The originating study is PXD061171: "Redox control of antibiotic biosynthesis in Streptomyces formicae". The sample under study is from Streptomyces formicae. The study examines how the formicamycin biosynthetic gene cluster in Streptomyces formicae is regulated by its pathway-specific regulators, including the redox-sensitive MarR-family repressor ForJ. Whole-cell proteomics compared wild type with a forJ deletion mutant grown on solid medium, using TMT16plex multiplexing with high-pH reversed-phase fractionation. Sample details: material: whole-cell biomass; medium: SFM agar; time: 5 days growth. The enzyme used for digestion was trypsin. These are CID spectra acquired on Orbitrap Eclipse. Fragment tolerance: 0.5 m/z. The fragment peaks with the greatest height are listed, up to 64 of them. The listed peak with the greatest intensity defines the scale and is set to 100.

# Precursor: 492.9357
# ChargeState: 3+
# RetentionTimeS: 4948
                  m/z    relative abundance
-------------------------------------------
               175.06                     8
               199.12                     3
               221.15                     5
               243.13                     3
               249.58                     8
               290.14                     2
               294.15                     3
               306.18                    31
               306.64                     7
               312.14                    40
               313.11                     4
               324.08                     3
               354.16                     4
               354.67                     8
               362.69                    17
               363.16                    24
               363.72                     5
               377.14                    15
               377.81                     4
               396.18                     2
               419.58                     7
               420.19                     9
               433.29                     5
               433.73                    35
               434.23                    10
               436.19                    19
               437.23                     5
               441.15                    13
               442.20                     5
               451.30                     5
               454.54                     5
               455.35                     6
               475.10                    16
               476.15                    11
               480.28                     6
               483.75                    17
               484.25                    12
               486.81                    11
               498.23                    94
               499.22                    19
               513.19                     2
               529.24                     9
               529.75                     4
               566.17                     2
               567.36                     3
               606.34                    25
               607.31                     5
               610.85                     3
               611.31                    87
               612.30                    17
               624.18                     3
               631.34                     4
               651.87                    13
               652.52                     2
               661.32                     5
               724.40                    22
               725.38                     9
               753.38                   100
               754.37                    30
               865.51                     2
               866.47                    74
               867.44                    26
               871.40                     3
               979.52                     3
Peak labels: 175.06 -> y(1), 312.14 -> y(2), 441.15 -> y(3), 221.15 -> y(3)^2, 498.23 -> y(4), 249.58 -> y(4)^2, 611.31 -> y(5), 306.18 -> y(5)^2, 724.40 -> y(6), 363.16 -> y(6)^2, 871.40 -> y(7), 436.19 -> y(7)^2, 529.24 -> y(8)^2, 420.19 -> b(1), 606.34 -> b(2), 753.38 -> b(3), 377.14 -> b(3)^2, 866.47 -> b(4), 433.73 -> b(4)^2, 979.52 -> b(5), 651.87 -> b(8)^2, 294.15 -> y(2)-18, 442.20 -> y(3) iso1, 499.22 -> y(4) iso1, 607.31 -> b(2) iso1, 612.30 -> y(5) iso1, 754.37 -> b(3) iso1, 867.44 -> b(4) iso1
Peptide candidates:
1. (+304.21)-DWFLLGEHR [0.99]
PTMs: a TMTpro tag on the N-terminus
Elemental formula: C63[13C]7H102N16[15N]2O17
Precursor mass error: +0.5 ppm
Share of listed intensity explained: 77%
Bonds covered: 8 of 8
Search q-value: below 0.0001
Taxon: Streptomyces formicae
Neutral mass: 1475.785 Da
Order not fixed by the main ion series: none